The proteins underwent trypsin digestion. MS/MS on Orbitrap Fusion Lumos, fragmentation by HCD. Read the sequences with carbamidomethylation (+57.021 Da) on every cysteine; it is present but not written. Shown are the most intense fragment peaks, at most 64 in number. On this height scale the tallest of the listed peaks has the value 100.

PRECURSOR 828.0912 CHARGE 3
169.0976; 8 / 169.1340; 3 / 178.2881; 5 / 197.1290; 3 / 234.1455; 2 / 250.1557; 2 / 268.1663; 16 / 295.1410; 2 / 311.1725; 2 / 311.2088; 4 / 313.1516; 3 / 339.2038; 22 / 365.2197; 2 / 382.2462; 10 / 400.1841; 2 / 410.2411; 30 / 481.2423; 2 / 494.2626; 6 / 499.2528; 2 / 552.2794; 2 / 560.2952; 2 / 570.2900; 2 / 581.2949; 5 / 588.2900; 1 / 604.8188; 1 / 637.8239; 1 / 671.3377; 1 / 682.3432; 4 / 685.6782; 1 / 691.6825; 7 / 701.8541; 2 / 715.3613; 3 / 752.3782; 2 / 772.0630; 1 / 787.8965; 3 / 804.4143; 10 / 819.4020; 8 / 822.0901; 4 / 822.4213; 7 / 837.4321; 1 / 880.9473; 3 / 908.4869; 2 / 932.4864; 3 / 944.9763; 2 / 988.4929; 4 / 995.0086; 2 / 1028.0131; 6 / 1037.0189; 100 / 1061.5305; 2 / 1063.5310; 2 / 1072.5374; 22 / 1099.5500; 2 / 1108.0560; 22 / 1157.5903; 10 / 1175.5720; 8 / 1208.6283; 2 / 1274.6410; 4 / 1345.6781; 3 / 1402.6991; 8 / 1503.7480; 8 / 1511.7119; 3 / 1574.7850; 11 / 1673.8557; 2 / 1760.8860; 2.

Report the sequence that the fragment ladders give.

The 3+ precursor at m/z 828.0912 corresponds to a neutral mass of 2481.252 Da.

For the y series, read from the C-terminus and start from water plus a proton (19.018):
y2 234.1455: +215.1277 = perhaps K + S (order unknown)
y4 494.2626: +260.1171 = perhaps L/I + M(+15.99), or P + Y (order unknown)
y5 581.2949: +87.0323 = S
y6 682.3432: +101.0483 = T
y7 819.4020: +137.0588 = H
y8 932.4864: +113.0844 = L/I
y9 1061.5305: +129.0441 = E
y10 1175.5720: +114.0415 = N
y11 1274.6410: +99.0690 = V
y12 1345.6781: +71.0371 = A
y13 1402.6991: +57.0210 = G
y14 1503.7480: +101.0489 = T
y15 1574.7850: +71.0370 = A
y16 1673.8557: +99.0707 = V
y17 1760.8860: +87.0303 = S
Remainder from the last y ion to MH+: 721.37 = residues left unassigned

b series, read from the N-terminus, beginning at a proton (1.007):
b2 169.0976: +168.0903 = perhaps A + P (order unknown)
b3 268.1663: +99.0687 = V
b4 339.2038: +71.0375 = A
b5 410.2411: +71.0373 = A
b(n) 908.4869: +498.2458 = residues left unassigned
b(n) 1208.6283: +300.1414 = perhaps H + Y, or N + W (order unknown)

Across the two ladders, b 410.2411 to the complement of y 1760.8860: 312.14 = residues left unassigned

Reading, N- to C-terminus: <gap 168.0903>VAA<gap 312.14>SVATGAVNELHTS<gap 260.1171><gap 215.1277> (unresolved stretches are given as masses). Each L may be isoleucine.

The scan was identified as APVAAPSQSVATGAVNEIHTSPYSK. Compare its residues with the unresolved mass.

AP weighs 168.090, for the gap of 168.0903.
PSQ weighs 312.143, for the gap of 312.14.
PY weighs 260.116, for the gap of 260.1171.
SK weighs 215.127, for the gap of 215.1277.
Peptide mass: 2481.250 Da (calculated).

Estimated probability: 99%
Ion assignments:
y20(2+) 1037.0189
b5 410.2411
y22(2+) 1108.0560
y21(2+) 1072.5374
b4 339.2038
b3 268.1663
y15 1574.7850
a5 382.2462
y23(2+) 1157.5903
y24(3+) 804.4143
y14 1503.7480
y7 819.4020
y10 1175.5720
b2 169.0976
y13 1402.6991
parent-17(3+) 822.4213
y20-18(2+) 1028.0131
y4 494.2626
y5 581.2949
y11 1274.6410
parent-18(3+) 822.0901
a4 311.2088
y6 682.3432
y19(2+) 988.4929
y8 932.4864
y15(2+) 787.8965
y17(2+) 880.9473
PV internal 197.1290
PV-28 internal 169.1340
PSQ internal 313.1516
y12 1345.6781
y9 1061.5305
PSQSVA internal 570.2900
EIHT internal 481.2423
y14(2+) 752.3782
b21(2+) 995.0086
y17 1760.8860
b10 908.4869
PSQ-18 internal 295.1410
y2 234.1455
y18(2+) 944.9763
PSQS internal 400.1841
b14 1208.6283
y13(2+) 701.8541
PSQSV internal 499.2528
y16 1673.8557
y22-17(2+) 1099.5500
b3-18 250.1557
y10(2+) 588.2900
y16(2+) 837.4321
y11(2+) 637.8239
y23(3+) 772.0630